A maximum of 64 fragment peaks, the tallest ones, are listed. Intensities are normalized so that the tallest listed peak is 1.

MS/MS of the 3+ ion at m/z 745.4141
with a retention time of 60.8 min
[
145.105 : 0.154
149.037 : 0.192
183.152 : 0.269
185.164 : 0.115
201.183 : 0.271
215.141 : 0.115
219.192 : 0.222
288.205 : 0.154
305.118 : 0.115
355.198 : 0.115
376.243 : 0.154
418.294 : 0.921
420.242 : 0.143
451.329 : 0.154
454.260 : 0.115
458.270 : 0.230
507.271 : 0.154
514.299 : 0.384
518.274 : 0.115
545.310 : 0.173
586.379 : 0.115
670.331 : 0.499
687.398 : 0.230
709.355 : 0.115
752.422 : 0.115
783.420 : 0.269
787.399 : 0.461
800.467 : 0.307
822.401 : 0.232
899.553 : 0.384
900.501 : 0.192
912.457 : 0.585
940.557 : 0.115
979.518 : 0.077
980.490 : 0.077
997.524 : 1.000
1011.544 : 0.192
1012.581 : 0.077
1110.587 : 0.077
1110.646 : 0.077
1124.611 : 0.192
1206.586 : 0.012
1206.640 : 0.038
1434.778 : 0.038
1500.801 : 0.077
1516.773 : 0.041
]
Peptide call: [+304.2054]-DSYIEVLLPLGSEPELR
Estimated probability: 99%
Modifications: an iTRAQ 8-plex tag on the N-terminus
Molecular formula: C94[13C]7H164N23[15N]O32
Monoisotopic mass: 2233.2149 Da
Matched intensity: 44%
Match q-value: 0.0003
Organism: Homo sapiens
Observed mass: 2233.220 Da
Order not fixed by the main ion series: P9-L10, G11-E13, P14-E15, L16-R17
Peak annotations: 997.524: y9, 912.457: b5, 670.331: b3, 787.399: y7, 514.299: y4, 783.420: b4, 1011.544: b6, 1124.611: b7, 288.205: y2, 507.271: b2, 420.242: b1, 355.198: internal PLGS, 979.518: y9-H2O, 980.490: y9-NH3, 1434.778: y13-NH3

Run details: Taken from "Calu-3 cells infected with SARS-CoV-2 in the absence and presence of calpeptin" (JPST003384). Sampled organism(s): Homo sapiens. Sample conditions: strain: Calu-3; material: cells. Enzymatic digestion was performed using trypsin. The instrument in this experiment was TripleTOF 5600.